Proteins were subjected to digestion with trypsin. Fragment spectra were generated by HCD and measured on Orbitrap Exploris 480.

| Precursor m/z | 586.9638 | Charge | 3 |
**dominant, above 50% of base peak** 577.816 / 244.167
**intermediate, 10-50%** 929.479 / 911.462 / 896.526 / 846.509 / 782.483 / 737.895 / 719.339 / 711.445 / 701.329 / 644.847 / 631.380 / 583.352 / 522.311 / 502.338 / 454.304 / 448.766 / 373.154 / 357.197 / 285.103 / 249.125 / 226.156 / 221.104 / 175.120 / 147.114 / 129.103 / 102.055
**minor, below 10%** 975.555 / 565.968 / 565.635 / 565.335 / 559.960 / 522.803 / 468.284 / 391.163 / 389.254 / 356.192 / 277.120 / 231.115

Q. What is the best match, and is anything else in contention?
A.
* M[+15.9949]HSVDPTESKEILTR (confident)

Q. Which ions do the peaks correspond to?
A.
- imm(E), 102.055
- y1, 175.120
- b2-CH4SO, 221.104
- b2, 285.103
- y3, 389.254
- y4, 502.338
- parent-CH4SO+++, 565.635
- parent-CH4SO+++ iso1, 565.968
- y5, 631.380
- y11++, 644.847
- y13++, 737.895
- y7, 846.509
- y8, 975.555
Probable co-eluting peptide: EFNAKEPLPK [z=2] - y1 147.114, y2 244.167, b2 277.120, b3 391.163, y4 454.304, y5 583.352, y6 711.445, b6 719.339, y7 782.483, y8 896.526, b8 929.479